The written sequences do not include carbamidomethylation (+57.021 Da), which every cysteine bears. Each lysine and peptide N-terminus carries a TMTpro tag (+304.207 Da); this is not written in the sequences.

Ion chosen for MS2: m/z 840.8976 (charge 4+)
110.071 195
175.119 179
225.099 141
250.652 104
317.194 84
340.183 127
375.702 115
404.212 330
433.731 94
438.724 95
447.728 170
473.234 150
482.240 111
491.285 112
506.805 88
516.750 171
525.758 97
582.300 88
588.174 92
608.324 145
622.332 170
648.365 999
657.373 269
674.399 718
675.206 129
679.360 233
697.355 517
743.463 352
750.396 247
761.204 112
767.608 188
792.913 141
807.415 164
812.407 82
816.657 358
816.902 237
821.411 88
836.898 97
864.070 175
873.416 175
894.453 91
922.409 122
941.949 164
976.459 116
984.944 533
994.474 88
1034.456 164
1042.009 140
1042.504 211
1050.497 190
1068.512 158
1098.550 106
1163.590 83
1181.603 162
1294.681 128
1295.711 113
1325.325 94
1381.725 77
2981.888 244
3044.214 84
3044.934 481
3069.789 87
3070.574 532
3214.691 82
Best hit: SSEAAGSSSLISHCSSDPADRLS(+79.97)PFLAAR
How sure: 0.99
Modifications: phosphorylation on S23; Elemental formula: C131[13C]7H224N39[15N]2O52PS; Intensity explained: 41%; Protein match: TBC1 domain family member 24 (Tbc1d24, Q3UUG6); Position in protein: 460-488; Species: Mus musculus; Order not fixed by the main ion series: S1-E3, H13-D17, P18-S23, P24-L26
Peak labels:
- 175.119: y1
- 317.194: y3
- 674.399: y6
- 697.355: y12(2+)
- 608.324: b3
- 679.360: b4
- 750.396: b5
- 807.415: b6
- 894.453: b7
- 1068.512: b9
- 1181.603: b10
- 1294.681: b11
- 1381.725: b12
- 657.373: y6-NH3
- 506.805: y9-H3PO4(2+)
- 1295.711: y12-H3PO4
- 648.365: y12-H3PO4(2+)
- 792.913: y15-H3PO4(2+)
- 1050.497: b9-H2O
- 1163.590: b10-H2O
- 225.099: int SH
- 110.071: imm. H

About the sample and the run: Sample organism: Mus musculus. The sample: material: whole brain; time: postnatal day 21; extract: phosphopeptide immunoaffinity enrichment. Protease used: trypsin. Tandem mass spectra were obtained on Orbitrap Fusion by means of HCD fragmentation.